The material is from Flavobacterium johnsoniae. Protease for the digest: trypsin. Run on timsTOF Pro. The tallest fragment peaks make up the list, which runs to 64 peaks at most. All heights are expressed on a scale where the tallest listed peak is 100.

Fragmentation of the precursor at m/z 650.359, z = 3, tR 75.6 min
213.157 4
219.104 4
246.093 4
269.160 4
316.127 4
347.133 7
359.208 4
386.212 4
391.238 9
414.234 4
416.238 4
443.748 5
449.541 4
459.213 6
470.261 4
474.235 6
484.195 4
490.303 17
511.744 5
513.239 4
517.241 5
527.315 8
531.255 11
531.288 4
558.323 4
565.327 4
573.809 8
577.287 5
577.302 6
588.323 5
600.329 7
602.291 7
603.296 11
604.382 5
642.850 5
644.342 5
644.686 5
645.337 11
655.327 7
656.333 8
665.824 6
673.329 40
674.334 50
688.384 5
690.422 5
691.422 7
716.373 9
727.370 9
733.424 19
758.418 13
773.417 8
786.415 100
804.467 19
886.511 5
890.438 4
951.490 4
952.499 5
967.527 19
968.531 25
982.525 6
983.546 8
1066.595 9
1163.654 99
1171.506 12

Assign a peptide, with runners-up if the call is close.
KSWEAAIPVYNSIVLMK
Conf.: very strong
Alternative assignments: n/a

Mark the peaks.
* 316.127 = internal-WE
* 391.238 = y3
* 414.234 = internal-NSIV
* 474.235 = internal-PVYN
* 490.303 = y4
* 513.239 = b4-H2O
* 531.255 = b4
* 573.809 = y10-NH3++
* 602.291 = b5
* 644.686 = prec-NH3+++
* 645.337 = a6
* 655.327 = b6-H2O
* 673.329 = b6
* 690.422 = y6
* 758.418 = a7
* 786.415 = b7
* 804.467 = y7
* 967.527 = y8
* 982.525 = b9
* 1066.595 = y9
* 1163.654 = y10

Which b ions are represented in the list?
b4, b5, b6, b7 and b9.

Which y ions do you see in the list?
y3, y4, y6, y7, y8, y9 and y10.

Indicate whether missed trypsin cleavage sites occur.
n = 1; after K1.